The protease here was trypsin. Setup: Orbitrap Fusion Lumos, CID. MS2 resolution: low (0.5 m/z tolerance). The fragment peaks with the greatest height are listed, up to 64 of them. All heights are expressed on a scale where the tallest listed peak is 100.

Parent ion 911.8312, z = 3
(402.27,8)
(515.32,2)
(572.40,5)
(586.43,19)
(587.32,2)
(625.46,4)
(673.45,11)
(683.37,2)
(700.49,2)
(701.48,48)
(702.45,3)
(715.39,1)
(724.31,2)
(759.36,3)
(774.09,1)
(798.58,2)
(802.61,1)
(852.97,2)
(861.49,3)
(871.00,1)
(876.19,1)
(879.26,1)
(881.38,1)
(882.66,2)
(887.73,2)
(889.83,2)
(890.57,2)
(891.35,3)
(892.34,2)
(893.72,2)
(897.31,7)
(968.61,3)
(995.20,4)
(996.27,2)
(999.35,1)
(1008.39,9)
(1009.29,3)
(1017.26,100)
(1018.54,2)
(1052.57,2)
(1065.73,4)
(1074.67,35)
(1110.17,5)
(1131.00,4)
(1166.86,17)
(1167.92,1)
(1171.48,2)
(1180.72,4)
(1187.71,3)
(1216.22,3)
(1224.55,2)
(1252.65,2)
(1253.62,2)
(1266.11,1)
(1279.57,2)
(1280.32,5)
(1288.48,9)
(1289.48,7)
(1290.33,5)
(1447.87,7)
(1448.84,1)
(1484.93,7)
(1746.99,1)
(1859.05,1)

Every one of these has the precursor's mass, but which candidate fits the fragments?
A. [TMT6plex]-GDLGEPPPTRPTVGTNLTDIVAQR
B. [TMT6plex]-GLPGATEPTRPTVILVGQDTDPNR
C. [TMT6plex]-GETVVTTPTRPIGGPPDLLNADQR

Best fit: A
Tally of matched b and y ions: 26 for A, 6 for B and 9 for C.

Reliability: 99%
Fragment ions:
402.27  b(2)
572.40  b(4)
586.43  y(5)
587.32  y(5) iso1
625.46  b(10)²⁺
673.45  a(5)
701.48  y(6) or b(5)
798.58  b(6)
968.61  y(18)²⁺
1008.39  b(18)-H2O²⁺ or y(19)-H2O²⁺
1017.26  y(19)²⁺ or b(18)²⁺
1074.67  b(19)²⁺
1110.17  y(21)²⁺
1166.86  y(22)²⁺
1180.72  b(21)²⁺
1187.71  y(11)
1216.22  b(22)²⁺
1280.32  b(23)²⁺
1447.87  b(12)
1448.84  b(12) iso1
1484.93  y(14)